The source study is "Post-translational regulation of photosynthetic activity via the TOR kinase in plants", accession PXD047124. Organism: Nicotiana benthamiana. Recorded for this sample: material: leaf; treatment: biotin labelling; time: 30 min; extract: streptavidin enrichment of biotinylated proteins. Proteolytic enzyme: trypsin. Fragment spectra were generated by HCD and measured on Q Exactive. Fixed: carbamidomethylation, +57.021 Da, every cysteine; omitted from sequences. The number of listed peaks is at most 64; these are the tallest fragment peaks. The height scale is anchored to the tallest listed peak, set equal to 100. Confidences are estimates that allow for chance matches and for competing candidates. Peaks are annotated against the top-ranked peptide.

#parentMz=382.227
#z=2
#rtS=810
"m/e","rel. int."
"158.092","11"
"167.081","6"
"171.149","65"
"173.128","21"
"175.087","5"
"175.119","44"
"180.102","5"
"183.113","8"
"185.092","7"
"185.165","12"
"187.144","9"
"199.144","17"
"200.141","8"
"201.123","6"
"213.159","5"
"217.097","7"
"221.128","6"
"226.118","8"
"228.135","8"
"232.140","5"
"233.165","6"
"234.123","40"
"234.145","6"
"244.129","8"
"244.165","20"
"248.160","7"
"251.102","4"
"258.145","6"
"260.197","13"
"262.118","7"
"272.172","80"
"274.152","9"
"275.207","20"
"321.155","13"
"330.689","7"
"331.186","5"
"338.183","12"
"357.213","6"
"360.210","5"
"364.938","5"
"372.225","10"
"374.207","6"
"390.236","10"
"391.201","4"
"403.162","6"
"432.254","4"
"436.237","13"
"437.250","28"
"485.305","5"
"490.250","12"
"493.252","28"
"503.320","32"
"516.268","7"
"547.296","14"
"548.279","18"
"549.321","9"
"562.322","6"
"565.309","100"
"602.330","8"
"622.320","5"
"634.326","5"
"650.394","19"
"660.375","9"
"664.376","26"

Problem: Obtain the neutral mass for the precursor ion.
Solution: 762.439 Da, obtained as 2 × (m/z − 1.00728).

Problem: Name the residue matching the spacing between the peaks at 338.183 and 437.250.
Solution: The gap comes to 99.067. The residue that fits is valine (V), residue mass 99.068.

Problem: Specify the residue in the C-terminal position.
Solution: That is arginine (R).

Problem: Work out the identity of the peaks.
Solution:
175.119: y1
338.183: y2
437.250: y3
664.376: y6
228.135: b3
158.092: y1-NH3
321.155: y2-NH3
200.141: a3

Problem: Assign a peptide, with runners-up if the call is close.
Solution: VGAVVYR 95%

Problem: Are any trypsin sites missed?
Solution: No, none.

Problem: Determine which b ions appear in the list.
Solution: b3.

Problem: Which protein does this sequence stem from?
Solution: Uncharacterized protein LOC104233990 (LOC104233990, A0A1U7XH33, Nicotiana sylvestris), residues 499 to 505.

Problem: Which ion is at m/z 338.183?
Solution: At m/z 338.183 the ion is y2, which denotes the last 2 residues (YR), charge 1+.